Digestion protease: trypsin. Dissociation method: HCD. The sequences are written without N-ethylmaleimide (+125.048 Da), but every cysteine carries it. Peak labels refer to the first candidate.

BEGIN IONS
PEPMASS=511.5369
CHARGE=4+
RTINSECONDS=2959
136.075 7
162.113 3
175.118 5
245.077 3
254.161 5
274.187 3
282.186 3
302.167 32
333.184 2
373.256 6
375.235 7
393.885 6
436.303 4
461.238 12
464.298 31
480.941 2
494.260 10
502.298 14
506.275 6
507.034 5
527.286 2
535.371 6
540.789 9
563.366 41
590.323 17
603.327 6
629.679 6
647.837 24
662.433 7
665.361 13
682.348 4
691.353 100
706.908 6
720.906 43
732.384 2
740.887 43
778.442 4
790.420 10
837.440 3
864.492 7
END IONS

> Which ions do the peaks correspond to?
175.118: y1 | 274.187: y2 | 375.235: y3 | 506.275: y4 | 603.327: y5 | 302.167: y5(2+) | 837.440: y7 | 540.789: y9(2+) | 590.323: y10(2+) | 393.885: y10(3+) | 647.837: y11(2+) | 691.353: y12(2+) | 461.238: y12(3+) | 740.887: y13(2+) | 494.260: y13(3+) | 790.420: y14(2+) | 527.286: y14(3+) | 629.679: y17(3+) | 254.161: b2 | 464.298: b4 | 563.366: b5 | 282.186: b5(2+) | 662.433: b6 | 864.492: b8 | 720.906: b13(2+) | 480.941: b13(3+) | 682.348: y12-18(2+) | 436.303: a4 | 535.371: a5 | 507.034: precursor-18(4+)

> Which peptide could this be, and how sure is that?
RPPIVVSDVSRPHPMTVR (99%)